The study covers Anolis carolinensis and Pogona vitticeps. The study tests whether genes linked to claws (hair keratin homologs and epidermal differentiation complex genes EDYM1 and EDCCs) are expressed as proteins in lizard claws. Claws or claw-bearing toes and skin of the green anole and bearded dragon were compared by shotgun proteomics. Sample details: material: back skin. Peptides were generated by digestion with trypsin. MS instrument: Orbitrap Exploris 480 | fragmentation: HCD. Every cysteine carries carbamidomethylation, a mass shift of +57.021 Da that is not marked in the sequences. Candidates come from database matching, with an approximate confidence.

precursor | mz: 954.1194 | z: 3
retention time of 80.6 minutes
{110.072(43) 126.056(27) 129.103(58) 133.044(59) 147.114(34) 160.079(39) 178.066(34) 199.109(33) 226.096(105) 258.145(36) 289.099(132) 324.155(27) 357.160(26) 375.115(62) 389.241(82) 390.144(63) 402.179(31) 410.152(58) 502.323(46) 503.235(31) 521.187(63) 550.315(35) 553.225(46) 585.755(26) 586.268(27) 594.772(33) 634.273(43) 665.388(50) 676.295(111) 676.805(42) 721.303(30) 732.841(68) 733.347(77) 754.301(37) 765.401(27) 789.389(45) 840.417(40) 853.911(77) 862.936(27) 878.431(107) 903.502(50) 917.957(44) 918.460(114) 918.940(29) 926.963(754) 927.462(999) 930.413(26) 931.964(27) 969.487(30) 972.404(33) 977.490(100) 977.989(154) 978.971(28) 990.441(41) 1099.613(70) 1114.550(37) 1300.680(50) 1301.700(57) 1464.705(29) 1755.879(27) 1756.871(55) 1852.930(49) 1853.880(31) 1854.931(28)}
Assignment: MTCQLSWTPPENDGGSPVTHYILEK
Probability: 99%
Modifications: only the fixed ones
Elemental formula: C125H190N32O41S2
Mass error: +5.5 ppm
Share of listed intensity explained: 69%
Bonds covered: 13 of 24
Precursor neutral mass: 2859.336 Da
Residues the ladder does not order: M1-Q4, P10-D13, G14-S16, P17-V18, T19-H20, L23-E24
Fragment annotation:
mz,ion
927.46,y17^2+ isotope
926.96,y17^2+
977.99,y18^2+ isotope
918.46,y17-NH3^2+
878.43,y16^2+
977.49,y18^2+
389.24,y3
1099.61,y9
390.14,internal TCQ
521.19,b4
375.12,b3-H2O
133.04,immonium C(cam)
129.10,y1-H2O
1756.87,y16 isotope
665.39,y5
903.50,y7
1300.68,y12
1852.93,y17
502.32,y4
553.23,internal PPEND
917.96,y17-H2O^2+
634.27,b5
110.07,immonium H
258.15,y2-H2O
550.32,y9^2+
147.11,y1
402.18,internal CQL
721.30,b6
324.16,internal PPE
1755.88,y16